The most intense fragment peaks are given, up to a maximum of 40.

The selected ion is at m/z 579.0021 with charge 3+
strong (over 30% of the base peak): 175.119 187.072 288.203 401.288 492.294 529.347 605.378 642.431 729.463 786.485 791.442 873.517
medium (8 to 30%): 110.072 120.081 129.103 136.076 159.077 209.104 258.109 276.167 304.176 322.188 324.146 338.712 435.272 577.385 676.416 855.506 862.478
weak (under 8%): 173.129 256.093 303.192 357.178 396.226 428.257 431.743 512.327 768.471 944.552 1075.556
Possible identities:
1. HALLGLADASGSIQLLR (99%)
PTMs: none; Elemental formula: C76H131N23O23; Calculated mass: 1733.9788 Da; Share of listed intensity explained: 91%; Bond coverage: 15 of 16; Protein match: Diphthine methyltransferase (DPH7, Q9BTV6); Precursor neutral mass: 1733.984 Da
Fragment ions: 110.072 -> imm H; 159.077 -> internal-AS; 175.119 -> y1; 187.072 -> internal-AD; 209.104 -> b2; 258.109 -> internal-ADA; 288.203 -> y2; 303.192 -> b6++; 304.176 -> b3-H2O; 322.188 -> b3; 338.712 -> b7++; 357.178 -> internal-GLAD; 396.226 -> b8++; 401.288 -> y3; 428.257 -> y8-H2O++; 431.743 -> b9++; 435.272 -> b4; 492.294 -> b5; 529.347 -> y4; 577.385 -> a6; 605.378 -> b6; 642.431 -> y5; 676.416 -> b7; 729.463 -> y6; 768.471 -> y7-H2O; 786.485 -> y7; 791.442 -> b8; 855.506 -> y8-H2O; 862.478 -> b9; 873.517 -> y8; 944.552 -> y9; 1075.556 -> b12-H2O

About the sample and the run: Derived from Homo sapiens. The technique used to fragment the peptides was HCD.